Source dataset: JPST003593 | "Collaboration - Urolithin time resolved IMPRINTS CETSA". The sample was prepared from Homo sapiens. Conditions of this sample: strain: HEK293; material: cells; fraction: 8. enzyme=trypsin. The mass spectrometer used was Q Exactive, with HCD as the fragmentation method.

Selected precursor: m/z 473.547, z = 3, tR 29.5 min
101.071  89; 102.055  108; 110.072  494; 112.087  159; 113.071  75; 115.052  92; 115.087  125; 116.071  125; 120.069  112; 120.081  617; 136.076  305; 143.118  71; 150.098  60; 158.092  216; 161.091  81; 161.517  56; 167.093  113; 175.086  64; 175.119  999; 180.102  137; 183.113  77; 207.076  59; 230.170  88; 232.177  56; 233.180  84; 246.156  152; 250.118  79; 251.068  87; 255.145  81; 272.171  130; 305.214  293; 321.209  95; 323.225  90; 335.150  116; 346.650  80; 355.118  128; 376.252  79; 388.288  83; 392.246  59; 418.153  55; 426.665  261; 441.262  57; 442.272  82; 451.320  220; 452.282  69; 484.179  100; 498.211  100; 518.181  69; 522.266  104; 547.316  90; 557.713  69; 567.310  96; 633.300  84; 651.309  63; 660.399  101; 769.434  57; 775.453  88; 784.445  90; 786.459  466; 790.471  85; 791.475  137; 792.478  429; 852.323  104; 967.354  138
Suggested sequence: (tmtpro)-FDC(cam)H(cam)YC(cam)R
Probability: 0.90
Alternative assignments: none in contention
Mods: a TMTpro tag on the N-terminus, carbamidomethylation on C3, carbamidomethylation on H4 and carbamidomethylation on C6 | Chemical formula: C54[13C]7H88N16[15N]2O17S2 | Explained intensity: 48% | Bond coverage: 6 of 6 | From protein: Four and a half LIM domains protein 1 (FHL1, Q13642) | Residues: 5-11 | Organism: Homo sapiens | Precursor neutral mass: 1417.619 Da | Residues the ladder does not order: none
Fragment ions:
m/z 175.119: y1
m/z 335.150: y2
m/z 498.211: y3
m/z 346.650: y4++
m/z 852.323: y5
m/z 426.665: y5++
m/z 967.354: y6
m/z 484.179: y6++
m/z 452.282: b1
m/z 567.310: b2
m/z 158.092: y1-NH3
m/z 418.153: y5-NH3++
m/z 355.118: int(C(cam)H(cam))
m/z 518.181: int(C(cam)H(cam)Y)
m/z 110.072: imm H
m/z 112.087: imm R-NH3
m/z 120.081: imm F
m/z 136.076: imm Y
m/z 305.214: cleaved tag